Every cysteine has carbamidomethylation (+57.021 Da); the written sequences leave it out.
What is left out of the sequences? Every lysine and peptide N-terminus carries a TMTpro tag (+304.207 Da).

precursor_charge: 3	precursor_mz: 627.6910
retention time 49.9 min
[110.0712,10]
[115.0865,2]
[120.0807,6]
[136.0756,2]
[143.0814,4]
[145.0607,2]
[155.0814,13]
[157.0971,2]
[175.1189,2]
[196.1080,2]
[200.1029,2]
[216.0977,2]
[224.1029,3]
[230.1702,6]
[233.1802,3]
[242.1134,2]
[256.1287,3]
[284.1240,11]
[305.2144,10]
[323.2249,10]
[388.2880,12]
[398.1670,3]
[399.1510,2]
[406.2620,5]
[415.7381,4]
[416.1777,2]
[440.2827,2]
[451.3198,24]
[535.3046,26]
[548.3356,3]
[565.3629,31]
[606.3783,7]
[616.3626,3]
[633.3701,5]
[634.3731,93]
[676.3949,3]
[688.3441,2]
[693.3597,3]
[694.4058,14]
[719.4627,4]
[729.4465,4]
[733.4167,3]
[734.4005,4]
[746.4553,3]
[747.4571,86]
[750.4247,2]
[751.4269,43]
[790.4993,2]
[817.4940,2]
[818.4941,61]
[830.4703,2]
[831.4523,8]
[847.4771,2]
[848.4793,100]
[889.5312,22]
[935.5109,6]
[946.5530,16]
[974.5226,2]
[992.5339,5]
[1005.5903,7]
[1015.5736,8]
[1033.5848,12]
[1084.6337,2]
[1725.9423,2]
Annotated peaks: 451.3198 [y1]; 565.3629 [y2]; 694.4058 [y3]; 751.4269 [y4]; 848.4793 [y5]; 935.5109 [y6]; 992.5339 [y7]; 406.2620 [b1]; 535.3046 [b2]; 634.3731 [b3]; 747.4571 [b4]; 818.4941 [b5]; 889.5312 [b6]; 946.5530 [b7]; 1033.5848 [b8]; 548.3356 [y2-NH3]; 676.3949 [y3-H2O]; 733.4167 [y4-H2O]; 734.4005 [y4-NH3]; 830.4703 [y5-H2O]; 831.4523 [y5-NH3]; 415.7381 [y5-H2O 2+]; 974.5226 [y7-H2O]; 616.3626 [b3-H2O]; 729.4465 [b4-H2O]; 1015.5736 [b8-H2O]; 606.3783 [a3]; 719.4627 [a4]; 790.4993 [a5]; 1005.5903 [a8]; 115.0865 [internal-AA-CO]; 143.0814 [internal-AA]; 145.0607 [internal-GS]; 155.0814 [internal-PG]; 200.1029 [internal-AAG]; 216.0977 [internal-AGS]; 224.1029 [internal-GSP-H2O]; 242.1134 [internal-GSP]; 284.1240 [internal-PGE]; 398.1670 [internal-PGEN]; 305.2144 [tag ion]
Possible peptides: {"TEVLAAGSPGENK": "very strong"}
Elemental formula: C69[13C]14H139N17[15N]4O27 | Mass error: +0.6 ppm | Protein match: Metal transporter CNNM2 (Cnnm2, Q5U2P1) | Residues: 736-748 | Order not fixed by the main ion series: none

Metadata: Sample species: Rattus norvegicus. Proteolysis was carried out with trypsin. Source instrument: Q Exactive HF.